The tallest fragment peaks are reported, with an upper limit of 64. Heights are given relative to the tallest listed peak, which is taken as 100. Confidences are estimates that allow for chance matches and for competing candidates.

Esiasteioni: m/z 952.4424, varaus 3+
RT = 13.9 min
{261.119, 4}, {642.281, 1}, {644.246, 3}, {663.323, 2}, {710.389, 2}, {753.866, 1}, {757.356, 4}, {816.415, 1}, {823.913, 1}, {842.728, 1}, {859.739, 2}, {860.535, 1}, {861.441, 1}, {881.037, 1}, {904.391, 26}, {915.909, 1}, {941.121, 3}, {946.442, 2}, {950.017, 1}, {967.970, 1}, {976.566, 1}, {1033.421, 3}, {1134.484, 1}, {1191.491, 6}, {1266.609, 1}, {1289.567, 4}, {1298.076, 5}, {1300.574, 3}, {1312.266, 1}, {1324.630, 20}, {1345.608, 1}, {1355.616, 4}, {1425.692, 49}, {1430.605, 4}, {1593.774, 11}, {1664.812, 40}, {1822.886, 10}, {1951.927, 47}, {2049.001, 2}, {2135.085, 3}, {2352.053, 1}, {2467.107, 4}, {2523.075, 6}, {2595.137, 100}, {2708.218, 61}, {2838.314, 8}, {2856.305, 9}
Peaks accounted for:
ion	m/z
y9	904.391
y10	1033.421
y11	1134.484
y12	1191.491
y15	1430.605
b6	710.389
b12	1324.630
b13	1425.692
b15	1593.774
b16	1664.812
b18	1822.886
b19	1951.927
b20	2049.001
b23	2352.053
b24	2467.107
b26	2595.137
b26(2+)	1298.076
b27	2708.218
b8-NH3	861.441
b16-H2O(2+)	823.913
b19-NH3(2+)	967.970
b26-NH3(2+)	1289.567
b27-H2O(2+)	1345.608
parent-H2O(3+)	946.442
Peptide: [-17.0265]-QNVKEKPAESTETPAAGTEPSTDDGAIE
Estimated confidence: fairly high, 90%
Modifications: cyclisation to pyroglutamate on the N-terminus
Molecular formula: C118H187N31O51
Precursor error: +2.2 ppm
Explained intensity: 87%
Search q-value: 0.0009
Protein match: HMG box domain-containing protein (swsn-3, Q9BL39)
Precursor neutral mass: 2854.305 Da

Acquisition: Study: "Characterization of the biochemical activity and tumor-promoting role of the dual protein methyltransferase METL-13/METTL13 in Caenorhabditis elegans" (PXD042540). Derived from Caenorhabditis elegans. Proteolysis: Glu-C.